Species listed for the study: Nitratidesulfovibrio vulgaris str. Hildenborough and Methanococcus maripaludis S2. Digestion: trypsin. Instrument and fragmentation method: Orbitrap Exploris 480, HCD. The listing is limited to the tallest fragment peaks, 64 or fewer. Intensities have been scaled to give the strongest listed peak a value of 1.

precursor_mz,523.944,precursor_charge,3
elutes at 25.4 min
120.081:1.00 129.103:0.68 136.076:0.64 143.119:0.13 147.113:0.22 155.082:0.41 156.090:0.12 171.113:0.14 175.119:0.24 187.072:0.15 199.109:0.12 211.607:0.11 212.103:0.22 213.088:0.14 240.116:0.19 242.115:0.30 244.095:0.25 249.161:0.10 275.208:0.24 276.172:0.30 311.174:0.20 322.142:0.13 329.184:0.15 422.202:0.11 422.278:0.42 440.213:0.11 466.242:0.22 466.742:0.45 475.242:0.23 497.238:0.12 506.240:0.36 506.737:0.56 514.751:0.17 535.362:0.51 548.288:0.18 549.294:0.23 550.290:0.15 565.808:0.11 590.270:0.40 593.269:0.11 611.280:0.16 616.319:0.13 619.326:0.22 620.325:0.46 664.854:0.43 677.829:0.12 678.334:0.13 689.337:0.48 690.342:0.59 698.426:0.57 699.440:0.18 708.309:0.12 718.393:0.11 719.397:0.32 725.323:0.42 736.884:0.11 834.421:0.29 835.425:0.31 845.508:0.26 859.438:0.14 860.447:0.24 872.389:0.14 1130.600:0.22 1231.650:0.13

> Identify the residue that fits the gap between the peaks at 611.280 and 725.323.
The gap comes to 114.043. The residue that fits is asparagine (N), residue mass 114.043.

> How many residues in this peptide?
Length: 15 residues.

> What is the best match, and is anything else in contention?
  PGSPTGGGNFYIFKK (99%)

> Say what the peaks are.
imm(F) (120.081), y1-H2O (129.103), imm(Y) (136.076), y1 (147.113), b2 (155.082), int. PT-CO (171.113), int. PT (199.109), b3 (242.115), y2 (275.208), int. FK (276.172), b5-H2O (422.202), y3 (422.278), b5 (440.213), b6 (497.238), y4 (535.362), y10^2 (565.808), b8-H2O (593.269), b8 (611.280), y12^2 (664.854), y5 (698.426), b9 (725.323), y14^2 (736.884), b10 (872.389), y10 (1130.600), y11 (1231.650)

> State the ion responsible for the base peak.
m/z 120.081 = imm(F); the immonium ion of phenylalanine.

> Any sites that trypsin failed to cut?
1 left uncut: after K14.

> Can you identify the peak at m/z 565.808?
m/z 565.808 represents y10^2, namely the last 10 residues (GGGNFYIFKK), charge 2+.